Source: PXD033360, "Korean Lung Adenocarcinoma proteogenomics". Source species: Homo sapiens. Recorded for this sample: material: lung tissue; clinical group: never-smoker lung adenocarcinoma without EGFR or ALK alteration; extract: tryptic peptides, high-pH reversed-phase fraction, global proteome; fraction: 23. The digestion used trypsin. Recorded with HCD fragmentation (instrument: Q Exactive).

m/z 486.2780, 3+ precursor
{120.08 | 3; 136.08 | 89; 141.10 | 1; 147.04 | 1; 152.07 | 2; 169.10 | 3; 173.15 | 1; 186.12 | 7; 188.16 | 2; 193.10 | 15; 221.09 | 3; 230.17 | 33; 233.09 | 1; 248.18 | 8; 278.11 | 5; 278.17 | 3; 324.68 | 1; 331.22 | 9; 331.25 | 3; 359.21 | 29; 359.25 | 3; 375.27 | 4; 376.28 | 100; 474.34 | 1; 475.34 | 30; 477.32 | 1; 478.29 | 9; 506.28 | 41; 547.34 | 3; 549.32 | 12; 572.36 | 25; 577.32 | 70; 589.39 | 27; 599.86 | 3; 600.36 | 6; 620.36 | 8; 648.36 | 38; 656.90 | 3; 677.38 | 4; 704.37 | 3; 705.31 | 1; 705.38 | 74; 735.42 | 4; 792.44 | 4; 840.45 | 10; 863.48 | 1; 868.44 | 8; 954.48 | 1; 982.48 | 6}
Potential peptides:
- (+229.16)-EFAAGYNVK(+229.16) (0.99)
Chemical formula: C62[13C]8H107N13[15N]2O18
Error: -0.4 ppm
Backbone bonds with an ion: 8 of 8
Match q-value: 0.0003
From protein: Phospholipid hydroperoxide glutathione peroxidase GPX4 (GPX4, P36969)
Position in protein: 118-126
Organism: Homo sapiens
Ions assigned:
imm(F) 120.08
imm(Y) 136.08
int GY-CO 193.10
int GY 221.09
whole tag 230.17
int YN 278.11
a1+ 331.22
b1+ 359.21
y1-NH3+ 359.25
y1+ 376.28
y2+ 475.34
a2+ 478.29
b2+ 506.28
a3+ 549.32
y3-NH3+ 572.36
b3+ 577.32
y3+ 589.39
a4+ 620.36
b4+ 648.36
a5+ 677.38
b5+ 705.38
y4-NH3+ 735.42
y5-NH3+ 792.44
a6+ 840.45
y6-NH3+ 863.48
b6+ 868.44
b7+ 982.48